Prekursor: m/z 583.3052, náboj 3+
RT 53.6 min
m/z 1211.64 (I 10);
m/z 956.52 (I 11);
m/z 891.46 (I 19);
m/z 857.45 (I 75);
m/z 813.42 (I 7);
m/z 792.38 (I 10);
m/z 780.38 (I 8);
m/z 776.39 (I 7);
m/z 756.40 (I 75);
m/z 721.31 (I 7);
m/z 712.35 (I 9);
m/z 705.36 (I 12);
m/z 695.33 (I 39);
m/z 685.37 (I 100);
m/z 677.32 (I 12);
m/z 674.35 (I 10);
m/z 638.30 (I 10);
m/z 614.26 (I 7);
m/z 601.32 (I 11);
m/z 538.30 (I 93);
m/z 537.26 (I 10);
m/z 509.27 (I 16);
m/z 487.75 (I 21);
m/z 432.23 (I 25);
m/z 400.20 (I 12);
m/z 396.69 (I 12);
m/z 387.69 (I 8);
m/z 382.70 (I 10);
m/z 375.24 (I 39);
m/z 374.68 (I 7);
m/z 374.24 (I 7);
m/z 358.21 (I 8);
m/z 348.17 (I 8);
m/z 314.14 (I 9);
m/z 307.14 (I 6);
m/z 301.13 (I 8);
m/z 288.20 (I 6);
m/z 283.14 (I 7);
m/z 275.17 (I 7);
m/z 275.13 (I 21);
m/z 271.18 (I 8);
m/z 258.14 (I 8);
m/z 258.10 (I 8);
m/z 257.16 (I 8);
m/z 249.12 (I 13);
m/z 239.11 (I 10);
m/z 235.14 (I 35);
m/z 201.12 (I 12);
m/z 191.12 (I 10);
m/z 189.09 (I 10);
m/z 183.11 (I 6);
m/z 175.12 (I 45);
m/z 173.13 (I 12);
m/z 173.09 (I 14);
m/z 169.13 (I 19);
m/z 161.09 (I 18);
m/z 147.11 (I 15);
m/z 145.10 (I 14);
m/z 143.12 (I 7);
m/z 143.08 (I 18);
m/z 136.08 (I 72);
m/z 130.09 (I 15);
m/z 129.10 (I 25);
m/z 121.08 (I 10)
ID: VYHHTGPVTAFYSLR (confidence 90%)
Elemental formula: C82H118N22O21
Matched intensity: 72%
Backbone bonds with an ion: 12 of 14
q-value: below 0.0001
Measured neutral mass: 1746.894 Da
Order not fixed by the main ion series: V1-H3
Annotation: 175.12 -> y1, 288.20 -> y2, 375.24 -> y3, 538.30 -> y4, 685.37 -> y5, 756.40 -> y6, 857.45 -> y7, 956.52 -> y8, 1211.64 -> y11, 400.20 -> b3, 537.26 -> b4, 638.30 -> b5, 695.33 -> b6, 348.17 -> b6++, 792.38 -> b7, 396.69 -> b7++, 891.46 -> b8, 271.18 -> y2-NH3, 358.21 -> y3-NH3, 677.32 -> b6-H2O, 387.69 -> b7-H2O++, 487.75 -> b9-H2O++, 235.14 -> a2, 509.27 -> a4, 145.10 -> int(TA-CO), 173.09 -> int(TA), 173.13 -> int(VT-CO), 183.11 -> int(VT-H2O), 201.12 -> int(VT), 239.11 -> int(HT), 275.13 -> int(HH), 301.13 -> int(YH), 136.08 -> imm. Y

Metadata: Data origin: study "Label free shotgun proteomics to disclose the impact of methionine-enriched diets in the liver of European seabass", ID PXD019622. Sample species: Dicentrarchus labrax. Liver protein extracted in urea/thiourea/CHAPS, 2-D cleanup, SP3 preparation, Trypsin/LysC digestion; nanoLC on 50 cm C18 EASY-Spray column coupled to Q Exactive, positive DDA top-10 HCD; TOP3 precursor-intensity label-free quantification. Conditions of this sample: material: liver; time: 85 days of feeding. The peptides result from digestion with trypsin. Acquisition instrument: Q Exactive.